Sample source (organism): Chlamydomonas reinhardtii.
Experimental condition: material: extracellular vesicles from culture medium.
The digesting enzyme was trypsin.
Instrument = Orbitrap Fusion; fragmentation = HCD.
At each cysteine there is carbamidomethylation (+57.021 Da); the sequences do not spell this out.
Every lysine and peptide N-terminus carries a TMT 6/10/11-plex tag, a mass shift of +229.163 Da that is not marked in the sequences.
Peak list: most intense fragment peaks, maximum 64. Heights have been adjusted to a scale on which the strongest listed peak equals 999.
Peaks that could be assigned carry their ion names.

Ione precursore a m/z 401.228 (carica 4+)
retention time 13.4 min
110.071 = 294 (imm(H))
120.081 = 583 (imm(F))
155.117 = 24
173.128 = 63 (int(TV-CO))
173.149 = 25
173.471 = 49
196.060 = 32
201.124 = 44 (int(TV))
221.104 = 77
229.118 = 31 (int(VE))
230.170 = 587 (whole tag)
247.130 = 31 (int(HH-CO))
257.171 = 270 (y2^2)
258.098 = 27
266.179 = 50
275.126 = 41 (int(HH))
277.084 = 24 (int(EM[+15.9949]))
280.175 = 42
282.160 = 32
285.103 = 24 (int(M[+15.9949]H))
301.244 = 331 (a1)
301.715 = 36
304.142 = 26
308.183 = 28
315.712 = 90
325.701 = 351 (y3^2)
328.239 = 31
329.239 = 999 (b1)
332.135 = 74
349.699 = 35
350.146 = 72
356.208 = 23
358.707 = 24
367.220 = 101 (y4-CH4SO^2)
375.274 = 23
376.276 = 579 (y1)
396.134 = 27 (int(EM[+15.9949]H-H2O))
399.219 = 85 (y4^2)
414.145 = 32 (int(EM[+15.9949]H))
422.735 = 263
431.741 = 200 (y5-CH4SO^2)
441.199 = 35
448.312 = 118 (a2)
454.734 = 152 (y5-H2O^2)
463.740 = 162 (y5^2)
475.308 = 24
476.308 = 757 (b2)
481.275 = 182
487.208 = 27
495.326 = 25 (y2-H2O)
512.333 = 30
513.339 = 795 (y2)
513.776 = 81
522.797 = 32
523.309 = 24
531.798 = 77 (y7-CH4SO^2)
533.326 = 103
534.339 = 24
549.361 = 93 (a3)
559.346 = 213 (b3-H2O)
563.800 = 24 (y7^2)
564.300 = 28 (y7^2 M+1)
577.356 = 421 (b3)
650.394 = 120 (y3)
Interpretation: VFTVEM[+15.9949]HHK - high
Chemical formula: C67[13C]8H118N16[15N]2O18S
Neutral mass: 1600.883 Da